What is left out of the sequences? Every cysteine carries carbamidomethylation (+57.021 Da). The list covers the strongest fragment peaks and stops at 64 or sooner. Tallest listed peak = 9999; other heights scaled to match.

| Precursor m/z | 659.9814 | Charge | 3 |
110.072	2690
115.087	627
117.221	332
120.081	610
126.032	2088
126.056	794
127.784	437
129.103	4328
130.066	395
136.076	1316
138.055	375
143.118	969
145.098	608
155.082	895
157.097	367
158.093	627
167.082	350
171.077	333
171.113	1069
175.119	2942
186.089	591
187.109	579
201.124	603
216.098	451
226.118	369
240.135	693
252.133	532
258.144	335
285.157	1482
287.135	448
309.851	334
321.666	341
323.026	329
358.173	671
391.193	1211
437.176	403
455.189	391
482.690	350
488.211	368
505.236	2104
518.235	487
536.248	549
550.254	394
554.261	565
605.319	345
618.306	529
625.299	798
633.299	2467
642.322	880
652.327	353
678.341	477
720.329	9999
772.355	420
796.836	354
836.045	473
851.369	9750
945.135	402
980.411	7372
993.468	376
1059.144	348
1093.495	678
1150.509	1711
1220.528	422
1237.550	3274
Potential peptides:
1. ATNAGGVAVSGLEMSQNSER [99%]
Modifications: none
Monoisotopic mass: 1976.9222 Da
Explained intensity: 76%
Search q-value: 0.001
From protein: Glutamate dehydrogenase (A0A913XDK2)
Residues: 373-392
Observed mass: 1976.922 Da
Explained peaks:
mz,ion
175.12,y1
391.19,y3
505.24,y4
633.30,y5
720.33,y6
851.37,y7
980.41,y8
1093.50,y9
1150.51,y10
1237.55,y11
287.14,b3
358.17,b4
642.32,b8
158.09,y1-NH3
488.21,y4-NH3
1220.53,y11-NH3
155.08,b2-H2O
455.19,b6-NH3
554.26,b7-NH3
625.30,b8-NH3
145.10,a2
129.10,internal GV-CO
143.12,internal VA-CO
157.10,internal GV
171.11,internal VA
186.09,internal NA
187.11,internal VS
216.10,internal TN
240.14,internal AVS-H2O
258.14,internal AVS
285.16,internal AGGV

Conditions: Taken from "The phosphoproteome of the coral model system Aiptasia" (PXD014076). Organism(s): Exaiptasia diaphana. Phosphoproteomics of the sea anemone Aiptasia comparing aposymbiotic (symbiont-free) and symbiotic anemones. Recorded for this sample: material: whole anemones; extract: TiO2 phosphopeptide enrichment after high pH fractionation. enzyme=trypsin. Processing: isotope clusters collapsed and converted to charge 1; other peaks left as measured.